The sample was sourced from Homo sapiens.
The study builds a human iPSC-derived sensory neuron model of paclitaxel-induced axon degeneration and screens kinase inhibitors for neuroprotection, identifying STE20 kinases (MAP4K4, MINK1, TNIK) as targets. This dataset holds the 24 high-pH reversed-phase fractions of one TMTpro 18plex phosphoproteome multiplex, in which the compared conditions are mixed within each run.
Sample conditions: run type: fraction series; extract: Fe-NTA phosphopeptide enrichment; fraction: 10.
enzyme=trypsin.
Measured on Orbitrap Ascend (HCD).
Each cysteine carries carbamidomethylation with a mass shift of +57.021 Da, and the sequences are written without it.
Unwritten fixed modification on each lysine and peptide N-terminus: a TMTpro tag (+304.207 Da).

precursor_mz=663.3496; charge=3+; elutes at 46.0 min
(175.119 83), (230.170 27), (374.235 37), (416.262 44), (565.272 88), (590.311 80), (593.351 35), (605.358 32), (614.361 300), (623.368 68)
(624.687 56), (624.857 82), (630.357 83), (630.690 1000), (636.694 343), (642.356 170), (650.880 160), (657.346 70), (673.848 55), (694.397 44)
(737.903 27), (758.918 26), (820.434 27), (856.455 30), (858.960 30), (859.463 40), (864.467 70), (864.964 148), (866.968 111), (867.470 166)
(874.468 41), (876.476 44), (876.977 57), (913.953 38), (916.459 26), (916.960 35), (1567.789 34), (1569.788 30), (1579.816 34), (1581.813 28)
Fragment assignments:
y1 +R 175.119
y3 +QL 416.262
y5 +PE 642.356
y8^2 +PKE 650.880
y9^2 +S 694.397
y10^2 +E 758.918
b6^2 673.848
y7-18^2 593.351
b3-98 590.311
b6-98^2 624.857
b8-98^2 737.903
precursor-98^3 630.690
precursor-18^3 657.346
Proposed peptide: S(ph)ESPKEPEQLR (0.95)
Theoretical neutral mass: 1987.0273 Da
Intensity explained: 48%
Backbone bonds with an ion: 6 of 10
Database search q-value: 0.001
Measured neutral mass: 1987.027 Da
Order not shown by the fragments: P4-E6, P7-E8, Q9-L10